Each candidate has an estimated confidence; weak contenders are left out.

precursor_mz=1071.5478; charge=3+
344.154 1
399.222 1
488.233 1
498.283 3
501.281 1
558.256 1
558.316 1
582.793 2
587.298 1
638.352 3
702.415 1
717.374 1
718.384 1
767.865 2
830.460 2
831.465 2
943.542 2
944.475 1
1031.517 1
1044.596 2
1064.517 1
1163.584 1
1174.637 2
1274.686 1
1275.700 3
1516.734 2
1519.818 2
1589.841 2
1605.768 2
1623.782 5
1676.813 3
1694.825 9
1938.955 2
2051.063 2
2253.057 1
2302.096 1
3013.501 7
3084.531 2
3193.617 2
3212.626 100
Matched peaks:
717.374: y6
830.460: y7
943.542: y8
1044.596: y9
1274.686: y11
1589.841: y14
3013.501: y31
3084.531: y32
501.281: b5
1064.517: b12
1163.584: b13
1623.782: b19
1694.825: b20
1938.955: b22
944.475: y18-H2O++
488.233: b11-H2O++
767.865: b18-H2O++
1605.768: b19-H2O
1676.813: b20-H2O
2253.057: b25-NH3
3212.626: p
Top candidate: KAPGFGGFGSSAVSGGSTAAMITETIIETDKPK (high, 90%)
Modifications: none
Elemental formula: C140H226N36O48S
Calculated monoisotopic mass: 3211.6071 Da
Error: +4.5 ppm
Cleavages seen: 12 of 32
From protein: Coatomer subunit delta (Arcn1, Q5XJY5)
Residues: 179-211
Taxon: Mus musculus
Stretches of unproven order: P3-F5, G6-A12, S14-A19, M21-I22, T23-E24, E28-K33

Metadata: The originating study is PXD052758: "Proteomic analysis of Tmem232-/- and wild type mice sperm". Sample organism: Mus musculus. Conditions of this sample: material: sperm from caudal epididymis; time: 8 weeks old; multiplexed genotypes: Tmem232 knockout and wild type. Digestion of the proteins employed trypsin. The instrument was timsTOF Pro. Where isotope peaks gave a fragment's charge, it was converted to its singly charged m/z.